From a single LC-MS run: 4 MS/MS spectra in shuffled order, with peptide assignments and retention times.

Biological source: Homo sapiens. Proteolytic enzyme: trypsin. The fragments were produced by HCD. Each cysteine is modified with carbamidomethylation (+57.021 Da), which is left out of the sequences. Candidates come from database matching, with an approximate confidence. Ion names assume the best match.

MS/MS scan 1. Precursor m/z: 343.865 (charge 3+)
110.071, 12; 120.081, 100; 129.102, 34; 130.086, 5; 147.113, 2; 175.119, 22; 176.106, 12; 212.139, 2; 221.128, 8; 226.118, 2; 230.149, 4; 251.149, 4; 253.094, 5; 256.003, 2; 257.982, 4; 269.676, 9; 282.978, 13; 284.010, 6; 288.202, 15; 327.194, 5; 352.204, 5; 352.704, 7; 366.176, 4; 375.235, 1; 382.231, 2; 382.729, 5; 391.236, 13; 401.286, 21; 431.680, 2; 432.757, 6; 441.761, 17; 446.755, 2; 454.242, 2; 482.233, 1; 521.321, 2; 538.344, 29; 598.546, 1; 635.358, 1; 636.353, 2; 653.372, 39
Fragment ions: 175.119 y(1) | 288.202 y(2) | 401.286 y(3) | 538.344 y(4) | 269.676 y(4)^2+ | 653.372 y(5) | 391.236 y(6)^2+ | 441.761 y(7)^2+ | 521.321 y(4)-NH3 | 635.358 y(5)-H2O | 382.231 y(6)-H2O^2+ | 432.757 y(7)-H2O^2+ | 221.128 a(2) | 212.139 TK-H2O internal | 230.149 TK internal | 251.149 HL internal | 253.094 DH internal | 366.176 DHL internal | 482.233 TKDH internal | 110.071 immonium H | 120.081 immonium F
Hits:
* FTKDHLIR | 0.99
Retention time: 26.0 min

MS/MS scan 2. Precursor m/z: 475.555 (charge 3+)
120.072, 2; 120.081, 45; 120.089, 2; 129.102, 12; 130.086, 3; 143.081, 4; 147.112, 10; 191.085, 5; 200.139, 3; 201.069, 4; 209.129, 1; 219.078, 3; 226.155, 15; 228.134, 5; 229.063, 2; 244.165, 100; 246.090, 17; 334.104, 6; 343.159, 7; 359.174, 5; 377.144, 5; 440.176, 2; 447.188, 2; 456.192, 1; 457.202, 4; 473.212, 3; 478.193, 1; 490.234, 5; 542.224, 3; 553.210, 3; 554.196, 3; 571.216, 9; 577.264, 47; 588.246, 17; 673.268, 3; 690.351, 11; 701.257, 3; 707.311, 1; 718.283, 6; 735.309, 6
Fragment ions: 147.112 y(1) | 244.165 y(2) | 490.234 y(4) | 577.264 y(5) | 690.351 y(6) | 246.090 b(2) | 359.174 b(3) | 473.212 b(4) | 588.246 b(5) | 735.309 b(6) | 129.102 y(1)-H2O | 130.086 y(1)-NH3 | 226.155 y(2)-H2O | 229.063 b(2)-NH3 | 456.192 b(4)-NH3 | 571.216 b(5)-NH3 | 718.283 b(6)-NH3 | 707.311 a(6) | 191.085 SM-CO internal | 200.139 NL-CO internal | 201.069 SM-H2O internal | 219.078 SM internal | 228.134 NL internal | 334.104 SMD internal | 343.159 LND internal | 377.144 NDF internal | 447.188 ISMD internal | 457.202 NLND internal | 120.081 immonium F
Hits:
* MNLNDFISMDPK | 0.99
Retention time: 52.4 min

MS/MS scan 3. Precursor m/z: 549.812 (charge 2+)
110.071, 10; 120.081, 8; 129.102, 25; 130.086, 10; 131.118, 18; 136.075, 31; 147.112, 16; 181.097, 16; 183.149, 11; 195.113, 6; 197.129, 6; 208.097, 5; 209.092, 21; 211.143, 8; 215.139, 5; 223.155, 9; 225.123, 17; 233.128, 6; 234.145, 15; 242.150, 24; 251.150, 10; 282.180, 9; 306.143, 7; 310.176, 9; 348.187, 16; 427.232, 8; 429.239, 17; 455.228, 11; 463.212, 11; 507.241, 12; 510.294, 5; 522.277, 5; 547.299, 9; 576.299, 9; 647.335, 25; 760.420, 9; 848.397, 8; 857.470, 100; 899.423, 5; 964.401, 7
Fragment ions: 147.112 y(1) | 234.145 y(2) | 348.187 y(4) | 463.212 y(5) | 576.299 y(6) | 647.335 y(7) | 760.420 y(8) | 857.470 y(9) | 429.239 y(9)^2+ | 242.150 b(2) | 129.102 y(1)-H2O | 130.086 y(1)-NH3 | 225.123 b(2)-NH3 | 183.149 PL-CO internal | 211.143 PL internal | 282.180 PLA internal | 510.294 PLAID internal
Hits:
* IQPLAIDGGSK | 0.99
Retention time: 34.0 min

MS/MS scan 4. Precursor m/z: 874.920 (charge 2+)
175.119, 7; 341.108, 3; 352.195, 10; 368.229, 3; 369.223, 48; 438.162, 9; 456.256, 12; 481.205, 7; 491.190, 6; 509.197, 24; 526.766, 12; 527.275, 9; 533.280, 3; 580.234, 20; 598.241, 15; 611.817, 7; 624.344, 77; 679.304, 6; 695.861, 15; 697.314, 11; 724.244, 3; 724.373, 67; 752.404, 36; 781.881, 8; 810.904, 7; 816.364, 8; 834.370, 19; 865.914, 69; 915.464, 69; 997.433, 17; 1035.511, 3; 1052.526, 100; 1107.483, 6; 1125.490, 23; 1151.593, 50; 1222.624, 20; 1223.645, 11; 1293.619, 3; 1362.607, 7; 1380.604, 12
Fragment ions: 175.119 y(1) | 369.223 y(3) | 456.256 y(4) | 624.344 y(6) | 752.404 y(7) | 915.464 y(8) | 1052.526 y(9) | 526.766 y(9)^2+ | 1151.593 y(10) | 1222.624 y(11) | 611.817 y(11)^2+ | 695.861 y(13)^2+ | 724.373 y(14)^2+ | 781.881 y(15)^2+ | 598.241 b(7) | 697.314 b(8) | 834.370 b(9) | 997.433 b(10) | 1125.490 b(11) | 1380.604 b(14) | 352.195 y(3)-NH3 | 341.108 b(4)-H2O | 438.162 b(5)-H2O | 509.197 b(6)-H2O | 580.234 b(7)-H2O | 679.304 b(8)-H2O | 816.364 b(9)-H2O | 1107.483 b(11)-H2O | 1362.607 b(14)-H2O | 865.914 prec-H2O^2+
Hits:
* EGN(+0.98)GPAAVHYQPASPPR | 0.99
Retention time: 36.9 min